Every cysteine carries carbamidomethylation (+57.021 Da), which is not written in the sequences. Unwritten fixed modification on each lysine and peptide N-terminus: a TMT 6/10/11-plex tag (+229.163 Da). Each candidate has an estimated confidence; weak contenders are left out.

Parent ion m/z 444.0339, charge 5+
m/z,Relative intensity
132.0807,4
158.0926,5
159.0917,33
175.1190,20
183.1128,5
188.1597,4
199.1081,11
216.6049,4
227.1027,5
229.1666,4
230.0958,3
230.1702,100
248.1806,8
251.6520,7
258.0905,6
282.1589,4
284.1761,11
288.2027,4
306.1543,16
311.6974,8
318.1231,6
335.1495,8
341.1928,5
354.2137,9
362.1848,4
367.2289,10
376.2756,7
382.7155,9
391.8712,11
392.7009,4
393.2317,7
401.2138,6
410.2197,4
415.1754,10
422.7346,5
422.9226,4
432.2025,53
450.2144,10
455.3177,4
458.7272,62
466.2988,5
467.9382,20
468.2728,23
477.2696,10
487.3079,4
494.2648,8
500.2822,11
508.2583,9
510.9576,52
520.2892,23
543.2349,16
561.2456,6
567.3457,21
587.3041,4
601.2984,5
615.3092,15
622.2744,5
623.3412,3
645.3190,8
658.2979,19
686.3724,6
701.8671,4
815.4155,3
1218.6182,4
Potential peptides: {"YHDRDVWKPEPCR": 0.99}
Error: -1.4 ppm
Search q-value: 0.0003
Protein match: Collagen alpha-1(I) chain (COL1A1, P02452)
Residues whose order the peaks leave open: H2-D3
Assignments: y1-NH3 = 158.0926, Imm-W = 159.0917, y1 = 175.1190, int PE-CO = 199.1081, y3^2+ = 216.6049, int PE = 227.1027, int PC-CO = 230.0958, cleaved tag = 230.1702, int PC = 258.0905, b5^3+ = 306.1543, y2-NH3 = 318.1231, y2 = 335.1495, b4-NH3^2+ = 392.7009, b1 = 393.2317, b4^2+ = 401.2138, y3-NH3 = 415.1754, y3 = 432.2025, b5-NH3^2+ = 450.2144, int KP = 455.3177, b5^2+ = 458.7272, b6^2+ = 508.2583, b8^3+ = 520.2892, y4-H2O = 543.2349, y4 = 561.2456, b7^2+ = 601.2984, b3 = 645.3190, y5 = 658.2979

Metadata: The biological source of the sample is Homo sapiens. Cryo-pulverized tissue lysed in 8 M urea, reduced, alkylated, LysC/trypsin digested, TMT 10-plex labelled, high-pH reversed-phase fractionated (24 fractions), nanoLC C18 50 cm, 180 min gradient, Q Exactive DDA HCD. Digested with trypsin. Precursors were fragmented using HCD; instrument: Q Exactive.